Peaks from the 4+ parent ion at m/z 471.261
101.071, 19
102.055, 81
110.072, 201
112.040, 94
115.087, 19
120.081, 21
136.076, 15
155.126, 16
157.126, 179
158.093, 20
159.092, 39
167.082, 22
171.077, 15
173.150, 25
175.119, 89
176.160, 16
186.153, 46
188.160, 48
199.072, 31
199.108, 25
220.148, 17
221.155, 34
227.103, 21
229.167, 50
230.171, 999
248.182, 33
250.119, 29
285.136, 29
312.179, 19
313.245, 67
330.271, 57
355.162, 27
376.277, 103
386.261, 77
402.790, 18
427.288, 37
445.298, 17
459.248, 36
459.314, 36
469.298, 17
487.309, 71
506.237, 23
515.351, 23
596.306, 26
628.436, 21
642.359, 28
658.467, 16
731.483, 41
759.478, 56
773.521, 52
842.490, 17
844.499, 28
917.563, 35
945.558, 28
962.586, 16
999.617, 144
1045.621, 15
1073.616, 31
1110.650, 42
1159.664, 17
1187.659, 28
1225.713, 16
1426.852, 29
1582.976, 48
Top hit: (+229.16)-DGK(+229.16)WQNVHFHR
Probability correct: 99%
Monoisotopic mass: 1881.0164 Da
Matched intensity: 48%
Cleavages seen: 8 of 10
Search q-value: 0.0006
Species: Homo sapiens
Peak assignments: 101.071 imm(Q), 110.072 imm(H), 120.081 imm(F), 158.093 y1-NH3, 159.092 imm(W), 175.119 y1, 230.171 intact tag, 312.179 y2, 459.248 y3, 596.306 y4, 731.483 a3, 759.478 b3, 917.563 a4, 945.558 b4, 1045.621 a5, 1073.616 b5, 1159.664 a6, 1187.659 b6

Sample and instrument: In terms of species, the sample is from Homo sapiens. The sample: strain: iPSC line with NKX2-1 GFP and SFTPC tdTomato reporters; material: iPSC-derived alveolar epithelial type 2 cells; genotype: doxycycline-inducible KRAS G12D in AAVS1; extract: whole proteome; tmt mix: doxycycline vs vehicle. The protease used was trypsin. Run on Q Exactive HF-X. Multiply charged fragments may be listed at their singly charged m/z, since the data were charge-deconvoluted.